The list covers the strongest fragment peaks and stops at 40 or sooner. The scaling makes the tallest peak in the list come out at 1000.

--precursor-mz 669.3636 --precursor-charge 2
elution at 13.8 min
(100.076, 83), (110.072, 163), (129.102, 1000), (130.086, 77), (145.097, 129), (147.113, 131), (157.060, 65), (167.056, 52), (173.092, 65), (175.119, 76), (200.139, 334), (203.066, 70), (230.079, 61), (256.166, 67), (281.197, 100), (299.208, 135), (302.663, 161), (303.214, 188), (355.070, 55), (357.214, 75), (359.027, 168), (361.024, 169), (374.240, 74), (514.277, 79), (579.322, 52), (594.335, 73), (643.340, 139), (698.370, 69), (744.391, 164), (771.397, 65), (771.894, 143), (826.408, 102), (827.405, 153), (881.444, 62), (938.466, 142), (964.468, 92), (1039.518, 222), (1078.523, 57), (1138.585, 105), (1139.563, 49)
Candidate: AKVTGHTGPDNLK (99%)
Formula: C57H96N18O19 | Explained intensity: 59% | Bond coverage: 9 of 12 | Precursor neutral mass: 1336.713 Da
Peak assignments: 147.113 -> y1, 374.240 -> y3, 643.340 -> y6, 744.391 -> y7, 881.444 -> y8, 938.466 -> y9, 1039.518 -> y10, 1138.585 -> y11, 200.139 -> b2, 299.208 -> b3, 594.335 -> b6, 1078.523 -> b11, 129.102 -> y1-18, 130.086 -> y1-17, 357.214 -> y3-17, 281.197 -> b3-18, 230.079 -> internal DN, 110.072 -> H immonium

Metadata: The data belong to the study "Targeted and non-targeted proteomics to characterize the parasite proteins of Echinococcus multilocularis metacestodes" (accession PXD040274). The sample was obtained from Echinococcus multilocularis. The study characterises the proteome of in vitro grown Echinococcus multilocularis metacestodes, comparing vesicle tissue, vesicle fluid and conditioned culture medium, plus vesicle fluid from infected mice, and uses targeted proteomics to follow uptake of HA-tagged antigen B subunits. The sample: material: metacestode vesicle tissue; method: nanoLC C18, Q Exactive, data-dependent label-free. Protease: trypsin. Precursor fragmentation: HCD.